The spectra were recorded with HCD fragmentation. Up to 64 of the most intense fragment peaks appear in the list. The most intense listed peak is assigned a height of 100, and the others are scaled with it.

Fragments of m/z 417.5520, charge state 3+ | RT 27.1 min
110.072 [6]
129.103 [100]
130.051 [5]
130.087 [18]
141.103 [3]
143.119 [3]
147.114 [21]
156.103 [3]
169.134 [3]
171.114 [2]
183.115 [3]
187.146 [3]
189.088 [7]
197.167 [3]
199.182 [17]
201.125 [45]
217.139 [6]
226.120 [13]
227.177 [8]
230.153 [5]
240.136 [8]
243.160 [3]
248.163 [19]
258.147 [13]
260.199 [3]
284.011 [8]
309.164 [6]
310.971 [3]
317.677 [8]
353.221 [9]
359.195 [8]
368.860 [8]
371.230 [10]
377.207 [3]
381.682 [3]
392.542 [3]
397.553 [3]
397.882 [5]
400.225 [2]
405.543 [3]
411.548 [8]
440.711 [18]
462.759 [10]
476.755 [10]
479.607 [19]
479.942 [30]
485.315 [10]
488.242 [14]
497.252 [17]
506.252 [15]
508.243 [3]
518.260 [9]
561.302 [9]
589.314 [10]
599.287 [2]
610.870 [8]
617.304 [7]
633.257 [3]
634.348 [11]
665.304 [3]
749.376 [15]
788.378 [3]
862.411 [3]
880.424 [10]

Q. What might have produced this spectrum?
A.
1) [Acetyl]-SKIMDKEETK (high, 99%)

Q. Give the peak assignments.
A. 129.103: y1-18, 130.051: b1, 130.087: y1-17, 147.114: y1, 230.153: a2, 240.136: b2-18, 248.163: y2, 258.147: b2, 309.164: y5-17^2, 317.677: y5^2, 353.221: b3-18, 359.195: y3-18, 371.230: b3, 377.207: y3, 411.548: prec-18^3, 440.711: y7^2, 488.242: y4-18, 497.252: y8^2, 506.252: y4, 561.302: y9^2, 599.287: b5-18, 617.304: b5, 634.348: y5, 749.376: y6, 862.411: y7-18, 880.424: y7

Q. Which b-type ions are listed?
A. b1, b2, b3 and b5.

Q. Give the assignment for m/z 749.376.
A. The peak at m/z 749.376 is assigned to y6, which represents the last 6 residues (DKEETK), charge 1+.

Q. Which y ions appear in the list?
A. y1, y2, y3, y4, y5, y6, y7, y8 and y9.